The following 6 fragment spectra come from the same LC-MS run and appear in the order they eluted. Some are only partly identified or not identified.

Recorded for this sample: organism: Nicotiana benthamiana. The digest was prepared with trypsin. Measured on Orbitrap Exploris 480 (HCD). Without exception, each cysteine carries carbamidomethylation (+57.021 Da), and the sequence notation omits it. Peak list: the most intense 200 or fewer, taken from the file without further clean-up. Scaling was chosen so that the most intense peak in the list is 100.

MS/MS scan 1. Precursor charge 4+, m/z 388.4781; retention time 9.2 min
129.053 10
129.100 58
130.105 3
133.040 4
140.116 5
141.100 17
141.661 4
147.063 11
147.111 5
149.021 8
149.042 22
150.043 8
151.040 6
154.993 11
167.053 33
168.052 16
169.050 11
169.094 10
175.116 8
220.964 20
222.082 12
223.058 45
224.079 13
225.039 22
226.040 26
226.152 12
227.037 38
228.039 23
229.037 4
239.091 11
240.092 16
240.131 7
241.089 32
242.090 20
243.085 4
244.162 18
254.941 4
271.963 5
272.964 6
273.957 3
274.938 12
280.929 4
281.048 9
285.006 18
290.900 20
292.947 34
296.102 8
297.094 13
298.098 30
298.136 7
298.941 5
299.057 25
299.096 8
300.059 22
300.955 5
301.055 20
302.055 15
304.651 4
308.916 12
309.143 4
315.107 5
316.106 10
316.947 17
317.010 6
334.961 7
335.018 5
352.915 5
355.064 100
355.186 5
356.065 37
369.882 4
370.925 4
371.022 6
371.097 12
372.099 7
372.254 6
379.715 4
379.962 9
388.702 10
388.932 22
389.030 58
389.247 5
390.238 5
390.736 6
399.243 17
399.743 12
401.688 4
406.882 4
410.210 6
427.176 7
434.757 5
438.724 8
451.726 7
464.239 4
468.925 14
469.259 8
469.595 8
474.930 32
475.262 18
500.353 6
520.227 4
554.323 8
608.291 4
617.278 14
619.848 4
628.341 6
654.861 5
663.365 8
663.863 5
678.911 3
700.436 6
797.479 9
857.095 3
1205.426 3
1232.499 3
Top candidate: KPAEEKAPAEKKPK
Posterior probability: 90%
Calculated monoisotopic mass: 1549.8828 Da | Stretches of unproven order: A3-K6, A9-E10
Peaks accounted for: 129.100 y1-H2O, 130.105 y1-H2O iso1, 147.111 y1, 226.152 b2, 244.162 y2, 372.254 y3, 390.238 y7-H2O^2, 399.243 y7^2, 399.743 y7^2 iso1, 434.757 y8^2, 468.925 b13^3, 469.259 b13^3 iso1, 469.595 b13^3 iso2, 474.930 y13^3, 475.262 y13^3 iso1, 500.353 y4, 554.323 y10-H2O^2, 654.861 y12-NH3^2, 663.365 y12^2, 663.863 y12^2 iso1, 700.436 y6, 797.479 y7

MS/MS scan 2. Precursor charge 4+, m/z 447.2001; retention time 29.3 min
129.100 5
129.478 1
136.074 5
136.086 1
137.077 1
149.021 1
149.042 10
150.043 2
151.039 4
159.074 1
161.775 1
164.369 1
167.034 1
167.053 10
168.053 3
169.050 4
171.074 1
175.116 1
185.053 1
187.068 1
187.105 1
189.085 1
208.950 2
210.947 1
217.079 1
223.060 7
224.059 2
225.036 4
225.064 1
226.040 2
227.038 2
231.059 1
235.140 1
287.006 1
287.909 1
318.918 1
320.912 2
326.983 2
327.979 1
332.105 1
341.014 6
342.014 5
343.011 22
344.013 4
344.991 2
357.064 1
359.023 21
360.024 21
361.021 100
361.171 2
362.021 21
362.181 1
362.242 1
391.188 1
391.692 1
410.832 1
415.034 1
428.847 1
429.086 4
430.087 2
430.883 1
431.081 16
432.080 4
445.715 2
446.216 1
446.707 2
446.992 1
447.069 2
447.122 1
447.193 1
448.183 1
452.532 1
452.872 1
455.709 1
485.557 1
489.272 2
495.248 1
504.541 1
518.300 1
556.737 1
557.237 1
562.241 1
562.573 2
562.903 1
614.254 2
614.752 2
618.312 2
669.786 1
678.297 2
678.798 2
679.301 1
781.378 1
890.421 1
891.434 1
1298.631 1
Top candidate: TDDVKDSDEYEKGER
Posterior probability: 90%
Calculated monoisotopic mass: 1784.7701 Da | Stretches of unproven order: S7-D8, K12-E14
Peaks accounted for: 136.074 Imm-Y, 137.077 Imm-Y iso1, 175.116 y1, 189.085 a2, 217.079 b2, 332.105 b3, 391.188 y6^2, 391.692 y6^2 iso1, 447.193 prec^4, 452.532 y11^3, 452.872 y11^3 iso1, 455.709 y7^2, 485.557 y12^3, 489.272 y4, 556.737 y9^2, 562.241 y14^3, 562.573 y14^3 iso1, 562.903 y14^3 iso2, 614.254 y10^2, 614.752 y10^2 iso1, 618.312 y5, 669.786 y11-NH3^2, 678.297 y11^2, 678.798 y11^2 iso1, 679.301 y11^2 iso2, 781.378 y6

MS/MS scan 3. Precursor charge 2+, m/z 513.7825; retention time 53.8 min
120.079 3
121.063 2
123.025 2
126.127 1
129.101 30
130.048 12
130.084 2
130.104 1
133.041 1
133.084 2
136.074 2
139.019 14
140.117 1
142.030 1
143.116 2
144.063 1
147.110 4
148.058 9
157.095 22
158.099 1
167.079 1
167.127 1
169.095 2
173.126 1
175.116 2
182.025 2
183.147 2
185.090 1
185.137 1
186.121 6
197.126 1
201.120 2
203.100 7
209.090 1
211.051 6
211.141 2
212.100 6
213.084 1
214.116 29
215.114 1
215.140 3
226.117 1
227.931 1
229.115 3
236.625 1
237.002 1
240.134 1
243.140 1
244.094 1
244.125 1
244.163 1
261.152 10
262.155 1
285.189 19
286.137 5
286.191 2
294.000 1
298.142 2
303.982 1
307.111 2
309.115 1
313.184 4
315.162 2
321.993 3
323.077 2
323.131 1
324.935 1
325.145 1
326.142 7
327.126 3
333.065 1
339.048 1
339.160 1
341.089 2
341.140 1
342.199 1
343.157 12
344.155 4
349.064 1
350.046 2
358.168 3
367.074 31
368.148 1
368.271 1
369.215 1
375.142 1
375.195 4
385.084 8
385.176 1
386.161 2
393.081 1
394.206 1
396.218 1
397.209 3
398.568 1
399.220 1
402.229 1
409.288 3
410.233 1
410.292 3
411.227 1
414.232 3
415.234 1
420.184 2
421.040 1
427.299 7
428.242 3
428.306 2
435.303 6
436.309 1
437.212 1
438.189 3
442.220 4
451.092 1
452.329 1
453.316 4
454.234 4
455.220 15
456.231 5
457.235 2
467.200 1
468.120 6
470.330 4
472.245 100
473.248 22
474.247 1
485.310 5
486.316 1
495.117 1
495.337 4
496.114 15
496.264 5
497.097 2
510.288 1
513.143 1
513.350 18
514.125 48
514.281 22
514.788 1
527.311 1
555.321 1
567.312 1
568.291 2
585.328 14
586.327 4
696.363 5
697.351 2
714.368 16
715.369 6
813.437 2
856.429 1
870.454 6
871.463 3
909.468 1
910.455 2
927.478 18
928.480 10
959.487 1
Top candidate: VGGVEIPNNK
Posterior probability: 99%
Calculated monoisotopic mass: 1025.5506 Da | Stretches of unproven order: none
Peaks accounted for: 129.101 a2, 130.084 y1-NH3, 130.104 a2 iso1, 147.110 y1, 157.095 b2, 158.099 b2 iso1, 183.147 internal IP-CO, 186.121 a3, 201.120 internal VE-CO, 211.141 internal IP, 212.100 internal PN, 214.116 b3, 229.115 internal VE, 243.140 y2-H2O, 244.125 y2-NH3, 261.152 y2, 262.155 y2 iso1, 285.189 a4, 286.137 internal GVE, 286.191 a4 iso1, 313.184 b4, 326.142 internal PNN, 342.199 internal VEI, 343.157 internal GGVE, 358.168 y3-NH3, 375.195 y3, 399.220 internal GVEI, 414.232 a5, 415.234 a5 iso1, 442.220 b5, 454.234 y4-H2O, 455.220 y4-NH3, 472.245 y4, 473.248 y4 iso1, 474.247 y4 iso2, 585.328 y5, 586.327 y5 iso1, 696.363 y6-H2O, 714.368 y6, 715.369 y6 iso1, 813.437 y7, 870.454 y8, 871.463 y8 iso1, 909.468 y9-H2O, 910.455 y9-NH3, 927.478 y9, 928.480 y9 iso1

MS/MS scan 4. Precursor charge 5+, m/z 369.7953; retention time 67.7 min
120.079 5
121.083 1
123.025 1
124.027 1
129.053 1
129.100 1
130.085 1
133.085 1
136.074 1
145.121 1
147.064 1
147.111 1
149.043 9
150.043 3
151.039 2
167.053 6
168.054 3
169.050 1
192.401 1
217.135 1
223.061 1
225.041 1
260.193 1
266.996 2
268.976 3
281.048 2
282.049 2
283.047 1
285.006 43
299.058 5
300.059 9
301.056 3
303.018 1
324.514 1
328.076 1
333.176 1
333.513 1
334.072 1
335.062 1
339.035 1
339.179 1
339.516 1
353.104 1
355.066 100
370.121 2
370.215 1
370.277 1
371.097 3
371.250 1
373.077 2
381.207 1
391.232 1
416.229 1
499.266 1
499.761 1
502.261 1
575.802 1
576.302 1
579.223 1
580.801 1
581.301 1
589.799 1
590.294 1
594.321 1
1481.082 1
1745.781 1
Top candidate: KRNPPTHPSYFEMIK
Posterior probability: 60%
Peaks accounted for: 120.079 Imm-F, 121.083 Imm-F iso1, 130.085 y1-NH3, 136.074 Imm-Y, 147.111 y1, 260.193 y2, 391.232 y3, 416.229 b7^2, 499.266 b9-H2O^2, 499.761 b9-NH3^2, 502.261 y4-H2O, 580.801 b10-H2O^2, 581.301 b10-NH3^2, 589.799 b10^2

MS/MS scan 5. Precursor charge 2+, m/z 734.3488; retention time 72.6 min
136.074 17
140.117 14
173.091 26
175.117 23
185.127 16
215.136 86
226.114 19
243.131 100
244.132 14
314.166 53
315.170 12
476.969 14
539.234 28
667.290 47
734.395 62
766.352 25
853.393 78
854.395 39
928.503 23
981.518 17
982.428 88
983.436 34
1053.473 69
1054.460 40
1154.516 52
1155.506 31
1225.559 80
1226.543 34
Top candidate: LEATAESVQCFGR
Posterior probability: 99%
Calculated monoisotopic mass: 1466.6824 Da | Stretches of unproven order: L1-E2, C10-G12
Peaks accounted for: 173.091 internal AT, 175.117 y1, 215.136 a2, 243.131 b2, 244.132 b2 iso1, 314.166 b3, 315.170 b3 iso1, 539.234 y4, 667.290 y5, 766.352 y6, 853.393 y7, 854.395 y7 iso1, 982.428 y8, 983.436 y8 iso1, 1053.473 y9, 1154.516 y10, 1225.559 y11

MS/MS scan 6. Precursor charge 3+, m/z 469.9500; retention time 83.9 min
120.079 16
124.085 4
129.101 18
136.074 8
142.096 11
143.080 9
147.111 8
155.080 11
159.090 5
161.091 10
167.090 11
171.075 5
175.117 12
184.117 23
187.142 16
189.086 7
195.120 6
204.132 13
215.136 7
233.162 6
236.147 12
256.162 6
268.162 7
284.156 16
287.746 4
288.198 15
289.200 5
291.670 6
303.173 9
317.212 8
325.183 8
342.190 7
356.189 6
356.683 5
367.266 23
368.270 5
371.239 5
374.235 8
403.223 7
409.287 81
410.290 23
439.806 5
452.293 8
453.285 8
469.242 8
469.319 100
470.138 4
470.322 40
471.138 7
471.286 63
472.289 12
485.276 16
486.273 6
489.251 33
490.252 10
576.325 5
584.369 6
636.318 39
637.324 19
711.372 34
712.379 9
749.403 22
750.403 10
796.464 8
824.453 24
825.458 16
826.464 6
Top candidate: TLRNPELIPGLGK
Posterior probability: 99%
Calculated monoisotopic mass: 1406.8245 Da | Stretches of unproven order: T1-L2
Peaks accounted for: 129.101 y1-H2O, 147.111 y1, 187.142 a2, 204.132 y2, 215.136 b2, 236.147 y5^2, 268.162 internal IPG, 291.670 b5^2, 317.212 y3, 325.183 internal PGLG, 356.189 b6^2, 371.239 b3, 374.235 y4, 485.276 b4, 584.369 y6, 711.372 b6, 712.379 b6 iso1, 824.453 b7, 825.458 b7 iso1, 826.464 b7 iso2